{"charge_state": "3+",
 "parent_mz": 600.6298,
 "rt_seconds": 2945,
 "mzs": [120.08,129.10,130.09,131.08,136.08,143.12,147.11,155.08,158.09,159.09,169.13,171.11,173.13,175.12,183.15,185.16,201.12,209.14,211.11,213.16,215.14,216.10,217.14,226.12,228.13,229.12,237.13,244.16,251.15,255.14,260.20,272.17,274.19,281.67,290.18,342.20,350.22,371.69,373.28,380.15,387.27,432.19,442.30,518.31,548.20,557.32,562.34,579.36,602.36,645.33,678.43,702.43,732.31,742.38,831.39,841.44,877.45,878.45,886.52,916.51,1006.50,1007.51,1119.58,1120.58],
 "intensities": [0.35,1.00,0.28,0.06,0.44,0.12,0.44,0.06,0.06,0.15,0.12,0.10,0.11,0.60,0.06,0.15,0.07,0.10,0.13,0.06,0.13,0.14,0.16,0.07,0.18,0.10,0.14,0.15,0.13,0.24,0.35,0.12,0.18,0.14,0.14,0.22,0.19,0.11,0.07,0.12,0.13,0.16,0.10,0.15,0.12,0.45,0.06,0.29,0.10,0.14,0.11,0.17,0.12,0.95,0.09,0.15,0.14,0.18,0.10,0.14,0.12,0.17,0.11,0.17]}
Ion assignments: 175.12 -> y1, 645.33 -> y6, 742.38 -> y7, 371.69 -> y7(2+), 841.44 -> y8, 228.13 -> b2, 158.09 -> y1-NH3, 211.11 -> b2-NH3, 120.08 -> imm. F
Possible peptides:
1. VQGADFFGHVPPSASQR (probable, 90%)
Mods: none
Molecular formula: C80H118N24O24
Share of listed intensity explained: 22%
Bonds covered: 5 of 16
From protein: Lysine-specific histone demethylase 1B (Kdm1b, Q8CIG3)
Location: 681-697

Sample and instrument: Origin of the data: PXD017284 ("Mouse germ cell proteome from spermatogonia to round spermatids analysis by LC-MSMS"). This one is from Mus musculus. Recorded for this sample: material: male germ cells; fraction: fraction 4. Enzyme: trypsin. Spectra from Q Exactive HF, fragmentation method HCD.